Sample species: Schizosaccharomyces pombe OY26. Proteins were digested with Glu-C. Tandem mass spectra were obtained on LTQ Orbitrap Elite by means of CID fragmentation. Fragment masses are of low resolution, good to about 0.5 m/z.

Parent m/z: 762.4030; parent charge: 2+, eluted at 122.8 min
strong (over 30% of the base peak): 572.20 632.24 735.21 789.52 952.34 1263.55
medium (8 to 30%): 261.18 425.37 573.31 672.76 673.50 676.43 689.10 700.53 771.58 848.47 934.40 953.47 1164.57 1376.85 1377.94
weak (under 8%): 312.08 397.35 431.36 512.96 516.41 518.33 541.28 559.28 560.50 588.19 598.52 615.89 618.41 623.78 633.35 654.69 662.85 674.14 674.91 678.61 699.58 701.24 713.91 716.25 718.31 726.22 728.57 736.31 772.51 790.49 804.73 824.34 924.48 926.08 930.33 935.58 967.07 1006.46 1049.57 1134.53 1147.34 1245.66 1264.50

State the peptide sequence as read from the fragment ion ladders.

The 2+ precursor at m/z 762.4030 corresponds to a neutral mass of 1522.791 Da.

y ions read from the C-terminal end; the starting point is water plus a proton (19.018):
y2 261.18: +242.16 = a gap, perhaps E + L/I, or K/Q + N
y ion 572.20: +311.02 = a stretch that the mass alone does not identify
y ion 735.21: +163.01 = Y
y ion 848.47: +113.26 = L/I
y ion 1006.46: +157.99 = a gap, perhaps A + S, or G + T
y ion 1134.53: +128.07 = K/Q
Spacing between the final y ion and MH+: 389.27 = a stretch that the mass alone does not identify

b series, read from the N-terminus, beginning at a proton (1.007):
b ion 518.33: +517.32 = a stretch that the mass alone does not identify
b ion 676.43: +158.10 = a gap, perhaps A + S, or G + T
b ion 789.52: +113.09 = L/I
b ion 952.34: +162.82 = Y
b ion 1049.57: +97.23 = P
b ion 1164.57: +115.00 = D
b ion 1263.55: +98.98 = V
b ion 1376.85: +113.30 = L/I
What remains between the final b ion and the whole peptide (MH+, less water)? 128.94 = E

These steps get as far as [gap 389.27](K/Q)[gap 158.10]LYPDVLE, leaving the gaps open. L = Leu or Ile.

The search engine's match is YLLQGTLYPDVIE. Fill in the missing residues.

YLL weighs 389.231, for the gap of 389.27.
GT weighs 158.069, for the gap of 158.10.
Whole peptide: calculated 1522.792 Da, measured 1522.791.

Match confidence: 0.99
Peaks accounted for: 261.18 y2, 572.20 y5, 735.21 y6, 848.47 y7, 1006.46 y9, 1134.53 y10, 518.33 b4, 676.43 b6, 789.52 b7, 952.34 b8, 1049.57 b9, 1164.57 b10, 1263.55 b11, 1376.85 b12, 771.58 b7-H2O, 934.40 b8-H2O, 1245.66 b11-H2O, 924.48 a8, 573.31 y5 M+1, 736.31 y6 M+1, 790.49 b7 M+1, 953.47 b8 M+1, 1264.50 b11 M+1, 1377.94 b12 M+1